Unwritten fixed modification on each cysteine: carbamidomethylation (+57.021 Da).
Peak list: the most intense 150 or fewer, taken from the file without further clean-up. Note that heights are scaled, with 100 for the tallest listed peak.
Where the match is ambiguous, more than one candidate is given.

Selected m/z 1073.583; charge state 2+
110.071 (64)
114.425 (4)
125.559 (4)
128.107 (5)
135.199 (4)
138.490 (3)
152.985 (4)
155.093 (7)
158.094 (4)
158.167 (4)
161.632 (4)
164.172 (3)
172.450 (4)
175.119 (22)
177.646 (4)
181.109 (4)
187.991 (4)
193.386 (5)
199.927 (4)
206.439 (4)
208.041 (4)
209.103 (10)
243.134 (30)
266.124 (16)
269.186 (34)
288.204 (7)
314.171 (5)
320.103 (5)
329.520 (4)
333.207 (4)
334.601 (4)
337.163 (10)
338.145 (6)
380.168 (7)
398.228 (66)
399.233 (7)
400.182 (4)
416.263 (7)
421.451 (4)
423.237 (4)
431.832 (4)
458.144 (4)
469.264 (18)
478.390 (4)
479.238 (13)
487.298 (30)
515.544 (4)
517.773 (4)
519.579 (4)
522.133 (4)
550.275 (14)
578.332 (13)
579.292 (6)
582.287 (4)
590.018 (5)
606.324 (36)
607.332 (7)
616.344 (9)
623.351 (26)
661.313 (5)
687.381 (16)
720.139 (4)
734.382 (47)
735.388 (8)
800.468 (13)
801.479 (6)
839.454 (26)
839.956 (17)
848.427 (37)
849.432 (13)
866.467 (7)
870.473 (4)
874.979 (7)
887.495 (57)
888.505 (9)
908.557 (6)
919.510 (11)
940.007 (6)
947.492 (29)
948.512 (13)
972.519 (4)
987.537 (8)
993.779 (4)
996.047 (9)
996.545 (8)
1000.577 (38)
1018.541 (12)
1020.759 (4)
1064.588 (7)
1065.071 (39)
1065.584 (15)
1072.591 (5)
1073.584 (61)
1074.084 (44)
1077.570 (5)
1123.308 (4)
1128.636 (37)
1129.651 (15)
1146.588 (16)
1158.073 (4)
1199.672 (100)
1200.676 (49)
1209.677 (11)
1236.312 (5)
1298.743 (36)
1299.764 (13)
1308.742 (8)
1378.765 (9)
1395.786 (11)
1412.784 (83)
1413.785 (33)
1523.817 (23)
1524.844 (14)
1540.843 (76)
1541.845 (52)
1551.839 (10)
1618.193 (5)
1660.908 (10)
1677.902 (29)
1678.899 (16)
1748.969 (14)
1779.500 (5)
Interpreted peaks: imm H 110.07; a1 128.11; y1-NH3 158.09; y1 175.12; internal-AH-CO 181.11; internal-AH 209.10; internal-LE 243.13; internal-HQ 266.12; b2 269.19; y2 288.20; internal-LEA 314.17; internal-AHQ 337.16; internal-EAH 338.15; internal-HQN 380.17; b3 398.23; b3 13C 399.23; internal-AEAQ 400.18; y3 416.26; b4 469.26; internal-HQNV 479.24; y4 487.30; a5 578.33; b5 606.32; b5 13C 607.33; y5 616.34; y6 687.38; b6 734.38; b6 13C 735.39; y7 800.47; y15++ 839.45; y15++ 13C 839.96; b7 848.43; b7 13C 849.43; y16-NH3++ 866.47; y8-NH3 870.47; y16++ 874.98; y8 887.50; y8 13C 888.51; b8 947.49; y9 1000.58; precursor-H2O++ 1064.59; precursor-NH3++ 1065.07; precursor++ 1073.58; precursor++ 13C 1074.08; y10 1128.64; b10 1146.59; y11 1199.67; y11 13C 1200.68; y12 1298.74; y13 1412.78; y13 13C 1413.79; y14-NH3 1523.82; y14 1540.84; y14 13C 1541.85; y15 1677.90; y15 13C 1678.90
Best hit: [Acetyl]-ILEAHQNVAQLSLAEAQLR - 99%
Mods: acetylation on the N-terminus
Share of listed intensity explained: 77%
Bond coverage: 17 of 18
Species: Homo sapiens

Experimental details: The sample was sourced from Homo sapiens. The sample: clinical group: histologically normal; time: adult; material: platelets; extract: SDS-PAGE gel protein fractionation; method: gel fractionation, LTQ Orbitrap Elite; fraction: 08. The peptides come from proteins digested with trypsin. Fragmentation type: HCD.